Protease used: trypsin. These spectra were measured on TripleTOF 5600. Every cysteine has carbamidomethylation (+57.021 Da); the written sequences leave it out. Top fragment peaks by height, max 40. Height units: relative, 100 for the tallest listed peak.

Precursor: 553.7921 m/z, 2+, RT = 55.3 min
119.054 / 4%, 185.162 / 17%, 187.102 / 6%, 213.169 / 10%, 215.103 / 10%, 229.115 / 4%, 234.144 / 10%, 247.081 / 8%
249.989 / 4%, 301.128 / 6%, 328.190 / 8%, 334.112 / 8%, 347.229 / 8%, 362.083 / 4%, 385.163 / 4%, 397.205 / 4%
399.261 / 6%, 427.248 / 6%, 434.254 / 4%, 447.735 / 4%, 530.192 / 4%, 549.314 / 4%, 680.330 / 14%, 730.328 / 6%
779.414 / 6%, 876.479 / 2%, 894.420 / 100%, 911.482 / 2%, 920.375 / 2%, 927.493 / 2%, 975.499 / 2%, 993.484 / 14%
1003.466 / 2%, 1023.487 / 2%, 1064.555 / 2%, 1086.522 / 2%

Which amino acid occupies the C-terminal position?
Lysine, i.e. K.

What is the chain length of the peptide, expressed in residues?
10 residues long.

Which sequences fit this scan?
IVDVMDSLSK (almost certain, 99%)

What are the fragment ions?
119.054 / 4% n/a, 185.162 / 17% a2, 187.102 / 6% n/a, 213.169 / 10% n/a, 215.103 / 10% int(VD), 229.115 / 4% n/a, 234.144 / 10% y2, 247.081 / 8% n/a
249.989 / 4% n/a, 301.128 / 6% n/a, 328.190 / 8% b3, 334.112 / 8% n/a, 347.229 / 8% y3, 362.083 / 4% n/a, 385.163 / 4% n/a, 397.205 / 4% n/a
399.261 / 6% a4, 427.248 / 6% b4, 434.254 / 4% y4, 447.735 / 4% n/a, 530.192 / 4% n/a, 549.314 / 4% n/a, 680.330 / 14% y6, 730.328 / 6% n/a
779.414 / 6% n/a, 876.479 / 2% n/a, 894.420 / 100% y8, 911.482 / 2% n/a, 920.375 / 2% n/a, 927.493 / 2% n/a, 975.499 / 2% y9-H2O, 993.484 / 14% y9
1003.466 / 2% n/a, 1023.487 / 2% n/a, 1064.555 / 2% n/a, 1086.522 / 2% n/a

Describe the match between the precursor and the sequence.
Taking 553.7917 as the calculated m/z, the error equals +0.7 ppm.

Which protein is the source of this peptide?
Auxin transport protein BIG (BIG, Q9SRU2), residues 1259 to 1268 (shared; other genes: 4).

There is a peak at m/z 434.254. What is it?
It is y4 at m/z 434.254: the last 4 residues (SLSK), charge 1+.